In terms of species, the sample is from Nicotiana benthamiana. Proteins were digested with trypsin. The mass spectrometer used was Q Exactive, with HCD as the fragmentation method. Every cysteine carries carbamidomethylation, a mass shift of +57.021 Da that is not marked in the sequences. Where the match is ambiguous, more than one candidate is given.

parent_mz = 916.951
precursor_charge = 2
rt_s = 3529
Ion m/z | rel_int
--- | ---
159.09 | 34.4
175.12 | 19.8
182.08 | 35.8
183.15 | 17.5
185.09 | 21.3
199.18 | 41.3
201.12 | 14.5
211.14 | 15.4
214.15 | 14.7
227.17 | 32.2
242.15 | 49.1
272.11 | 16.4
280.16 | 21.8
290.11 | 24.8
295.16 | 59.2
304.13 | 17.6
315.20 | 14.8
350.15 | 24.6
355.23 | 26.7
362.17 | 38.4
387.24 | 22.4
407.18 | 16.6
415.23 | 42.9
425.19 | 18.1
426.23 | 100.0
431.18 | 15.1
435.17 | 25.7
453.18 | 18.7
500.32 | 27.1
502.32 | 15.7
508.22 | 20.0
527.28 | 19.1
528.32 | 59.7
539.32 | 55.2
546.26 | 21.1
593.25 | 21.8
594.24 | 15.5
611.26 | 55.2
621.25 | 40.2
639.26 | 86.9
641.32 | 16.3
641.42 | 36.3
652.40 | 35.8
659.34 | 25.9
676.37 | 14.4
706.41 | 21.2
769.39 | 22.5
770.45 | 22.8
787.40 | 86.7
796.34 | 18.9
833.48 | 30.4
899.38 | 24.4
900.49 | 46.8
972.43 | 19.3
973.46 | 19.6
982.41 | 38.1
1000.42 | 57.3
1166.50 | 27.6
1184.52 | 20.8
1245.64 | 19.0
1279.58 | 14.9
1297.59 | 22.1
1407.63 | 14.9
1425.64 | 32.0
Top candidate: MGTYWPYTPSIQLLY
Chance of being right: 99%
Molecular formula: C89H125N17O23S
Calculated monoisotopic mass: 1831.8855 Da
Share of listed intensity explained: 53%
Bond coverage: 10 of 14
Order not fixed by the main ion series: M1-T3, P6-Y7, P9-S10
What each peak is: 182.08 (y1), 295.16 (y2), 833.48 (y7), 290.11 (b3), 453.18 (b4), 639.26 (b5), 899.38 (b7), 1000.42 (b8), 1184.52 (b10), 1297.59 (b11), 1425.64 (b12), 272.11 (b3-H2O), 435.17 (b4-H2O), 621.25 (b5-H2O), 982.41 (b8-H2O), 1166.50 (b10-H2O), 1279.58 (b11-H2O), 1407.63 (b12-H2O), 425.19 (a4), 611.26 (a5), 972.43 (a8), 355.23 (internal IQL), 362.17 (internal PYT), 426.23 (internal PSIQ), 508.22 (internal GTYW), 539.32 (internal PSIQL), 546.26 (internal PYTPS), 652.40 (internal PSIQLL), 159.09 (Imm-W)